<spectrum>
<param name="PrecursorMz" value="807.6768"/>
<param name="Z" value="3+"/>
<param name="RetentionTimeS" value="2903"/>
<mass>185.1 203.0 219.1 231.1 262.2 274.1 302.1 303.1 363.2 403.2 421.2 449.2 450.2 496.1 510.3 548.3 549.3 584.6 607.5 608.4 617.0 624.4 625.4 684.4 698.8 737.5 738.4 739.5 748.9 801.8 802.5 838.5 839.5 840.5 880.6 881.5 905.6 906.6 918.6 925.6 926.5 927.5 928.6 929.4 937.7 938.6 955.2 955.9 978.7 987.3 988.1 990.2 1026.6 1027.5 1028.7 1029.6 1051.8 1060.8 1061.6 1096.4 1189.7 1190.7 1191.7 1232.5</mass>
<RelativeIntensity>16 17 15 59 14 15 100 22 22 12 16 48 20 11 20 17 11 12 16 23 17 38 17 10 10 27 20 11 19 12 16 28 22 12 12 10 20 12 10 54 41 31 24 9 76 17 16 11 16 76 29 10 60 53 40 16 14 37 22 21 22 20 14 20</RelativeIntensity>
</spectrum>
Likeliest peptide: DDAFVNNAM(+15.99)DTYTSTLNFTDK plus a sodium ion in place of a proton (+21.982 Da), site not determined - fairly high
Organism: Ruminiclostridium cellulolyticum
What each peak is: 203.0 [a2]; 231.1 [b2]; 262.2 [y2]; 274.1 [a3]; 302.1 [b3]; 363.2 [y3]; 421.2 [a4]; 449.2 [b4]; 450.2 [b4 iso1]; 510.3 [y4]; 548.3 [b5]; 617.0 [b11^2]; 624.4 [y5]; 625.4 [y5 iso1]; 737.5 [y6]; 748.9 [b13^2]; 801.8 [precursor-H2O^3]; 838.5 [y7]; 880.6 [y15^2]; 925.6 [y8]; 937.7 [y16^2]; 987.3 [y17^2]; 1026.6 [y9]; 1060.8 [y18^2]; 1189.7 [y10]; 1190.7 [y10 iso1]; 1232.5 [b11]

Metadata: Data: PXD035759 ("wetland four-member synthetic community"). Experimental condition: organism: Ruminiclostridium cellulolyticum + Desulfovibrio vulgaris + Methanospirillum hungatei + Methanosaeta concilii; strain: H10 + Hildenborough + JF-1 + GP6; material: cells (quad-culture cell pellet); medium: modified VM medium with 10 g/L cellulose. Digested with trypsin. MS instrument: LTQ Orbitrap Elite | fragmentation: HCD. Expect fragment mass errors of up to 0.5 m/z.